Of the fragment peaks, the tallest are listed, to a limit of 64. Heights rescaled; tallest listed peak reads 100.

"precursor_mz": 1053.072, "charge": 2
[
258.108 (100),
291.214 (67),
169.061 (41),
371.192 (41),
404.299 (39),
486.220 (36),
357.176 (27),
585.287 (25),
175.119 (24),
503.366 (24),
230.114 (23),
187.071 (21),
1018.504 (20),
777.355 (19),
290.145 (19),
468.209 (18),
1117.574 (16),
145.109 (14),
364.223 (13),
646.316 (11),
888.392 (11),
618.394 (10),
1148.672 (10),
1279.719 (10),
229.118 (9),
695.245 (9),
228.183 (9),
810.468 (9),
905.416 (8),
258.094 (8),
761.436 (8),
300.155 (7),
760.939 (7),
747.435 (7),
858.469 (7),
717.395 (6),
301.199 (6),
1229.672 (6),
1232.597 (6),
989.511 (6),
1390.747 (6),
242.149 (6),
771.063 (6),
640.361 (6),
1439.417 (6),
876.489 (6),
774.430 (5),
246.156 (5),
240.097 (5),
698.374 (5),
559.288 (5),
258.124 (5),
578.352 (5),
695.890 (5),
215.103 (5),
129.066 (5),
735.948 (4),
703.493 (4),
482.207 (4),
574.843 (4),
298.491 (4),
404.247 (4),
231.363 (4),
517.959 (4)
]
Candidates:
1. (ac)-SGALDVLQMK(itraq4)EEDVLK(itraq4), probability 0.99
Modifications: acetylation on the N-terminus, an iTRAQ 4-plex tag on K10 and an iTRAQ 4-plex tag on K16
Chemical formula: C86[13C]6H157N21[15N]2O30S
Monoisotopic mass: 2104.1329 Da
Bonds covered: 14 of 15
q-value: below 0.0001
Protein: Small ribosomal subunit protein uS2 (Rpsa, P14206)
Protein's organism: Mus musculus
Residues the ladder does not order: S1-G2
Interpreted peaks: internal GA at 129.066; intact tag at 145.109; b(2)-H2O at 169.061; b(2) at 187.071; internal DV at 215.103; internal LD at 229.118; a(3) at 230.114; b(3)-H2O at 240.097; internal LQ at 242.149; b(3) at 258.108; y(1) at 291.214; internal ALD at 300.155; internal GALD at 357.176; b(4) at 371.192; internal MK(itraq4) at 404.247; y(2) at 404.299; b(5)-H2O at 468.209; b(5) at 486.220; y(3) at 503.366; b(6) at 585.287; y(4) at 618.394; y(8)++ at 640.361; internal K(itraq4)EED at 646.316; b(7) at 698.374; y(5) at 747.435; y(10)++ at 760.939; y(10)++ isotope at 761.436; y(11)++ at 810.468; y(6)-H2O at 858.469; y(7) at 1148.672; b(10) at 1229.672; y(8) at 1279.719; y(9)-NH3 at 1390.747

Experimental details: Sampled organism(s): Mus musculus. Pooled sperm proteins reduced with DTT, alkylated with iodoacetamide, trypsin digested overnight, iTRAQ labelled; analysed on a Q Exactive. Sample details: material: sperm; itraq mix: Cmtm4 knockout and wild type. Protease: trypsin. The mass spectrometer was Q Exactive.